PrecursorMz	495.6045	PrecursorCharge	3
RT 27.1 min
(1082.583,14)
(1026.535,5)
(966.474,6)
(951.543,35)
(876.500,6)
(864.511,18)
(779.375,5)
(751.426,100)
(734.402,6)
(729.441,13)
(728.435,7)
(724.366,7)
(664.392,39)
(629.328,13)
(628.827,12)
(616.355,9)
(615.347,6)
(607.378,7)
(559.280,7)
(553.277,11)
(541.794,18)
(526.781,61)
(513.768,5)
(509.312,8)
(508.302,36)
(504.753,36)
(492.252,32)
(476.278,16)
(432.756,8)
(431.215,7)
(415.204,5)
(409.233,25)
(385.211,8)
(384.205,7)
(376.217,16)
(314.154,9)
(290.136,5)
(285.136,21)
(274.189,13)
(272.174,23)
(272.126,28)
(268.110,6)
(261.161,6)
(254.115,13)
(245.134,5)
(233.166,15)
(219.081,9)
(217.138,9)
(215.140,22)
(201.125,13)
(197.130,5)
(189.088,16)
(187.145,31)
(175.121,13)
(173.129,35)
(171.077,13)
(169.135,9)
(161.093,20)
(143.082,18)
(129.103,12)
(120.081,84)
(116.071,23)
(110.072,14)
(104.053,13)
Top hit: STTLMSISGVVHPR 0.99
PTMs: none
Cleavages seen: 12 of 13
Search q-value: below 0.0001
From protein: ABC transporter ATP-binding protein (C3Y92_10780, A0A4P6I1L5)
Location: 41-54
Observed mass: 1483.792 Da
Assignments: 104.053 = Imm-M; 110.072 = Imm-H; 161.093 = a2; 171.077 = b2-H2O; 173.129 = internal SI-CO; 175.121 = y1; 187.145 = internal TL-CO; 189.088 = b2; 197.130 = internal TL-H2O; 201.125 = internal SI; 215.140 = internal TL; 217.138 = internal LM-CO; 219.081 = internal MS; 245.134 = internal LM; 272.126 = b3-H2O; 272.174 = y2; 290.136 = b3; 376.217 = y7++; 385.211 = b4-H2O; 409.233 = y3; 432.756 = y8++; 476.278 = y9++; 508.302 = y4; 541.794 = y10++; 607.378 = y5; 664.392 = y6; 734.402 = y7-NH3; 751.426 = y7; 864.511 = y8; 951.543 = y9; 1082.583 = y10

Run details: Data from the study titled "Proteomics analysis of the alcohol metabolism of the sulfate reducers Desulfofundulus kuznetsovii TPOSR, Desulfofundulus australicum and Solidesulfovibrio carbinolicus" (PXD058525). Sample conditions: material: cells; genotype: wild type; treatment: electron donor: methanol; dose: 20 mM; medium: sulfate basal medium with cobalt and vitamin B12; time: mid-exponential phase. The enzyme used for digestion was trypsin. Peptides were fragmented with HCD and the spectra were recorded on Orbitrap Exploris 480.